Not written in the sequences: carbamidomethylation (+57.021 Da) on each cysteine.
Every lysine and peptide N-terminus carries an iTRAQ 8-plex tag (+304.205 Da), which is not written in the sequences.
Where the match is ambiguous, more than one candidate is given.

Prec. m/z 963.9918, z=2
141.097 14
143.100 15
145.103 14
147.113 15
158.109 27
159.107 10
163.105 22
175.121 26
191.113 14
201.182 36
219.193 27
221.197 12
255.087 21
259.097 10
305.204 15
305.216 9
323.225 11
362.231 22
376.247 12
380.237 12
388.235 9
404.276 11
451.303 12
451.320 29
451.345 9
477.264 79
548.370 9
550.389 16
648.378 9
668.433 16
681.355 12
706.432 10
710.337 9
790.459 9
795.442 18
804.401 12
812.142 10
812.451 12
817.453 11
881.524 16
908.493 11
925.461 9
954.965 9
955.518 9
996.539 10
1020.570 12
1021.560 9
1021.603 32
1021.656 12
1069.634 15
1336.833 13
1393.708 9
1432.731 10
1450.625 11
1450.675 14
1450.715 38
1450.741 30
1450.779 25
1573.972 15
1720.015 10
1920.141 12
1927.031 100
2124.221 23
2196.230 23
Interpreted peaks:
175.12: y1+
305.22: tag ion
362.23: b1+
388.24: y4+
477.26: b2+
648.38: y6+
681.36: b4+
954.97: prec-H2O++
996.54: y9+
1393.71: y12+
1432.73: y13-H2O+
1450.72: y13+
Assignment: GN(deam)GFYSYNAFIAAAR
Chance of being right: 99%
Alternatives: none
Modifications: deamidation on N2; Monoisotopic mass: 1925.9579 Da; Bond coverage: 8 of 14; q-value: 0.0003; Order not shown by the fragments: Y5-S6, Y7-A9, F10-I11

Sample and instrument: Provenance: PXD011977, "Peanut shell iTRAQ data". The sample originates from Arachis hypogaea. Experimental condition: run type: fraction series; material: shell; extract: high-pH reversed-phase peptide fraction; itraq channels: mixed treatment conditions. Enzymatic digestion was performed using trypsin. Recorded on TripleTOF 5600.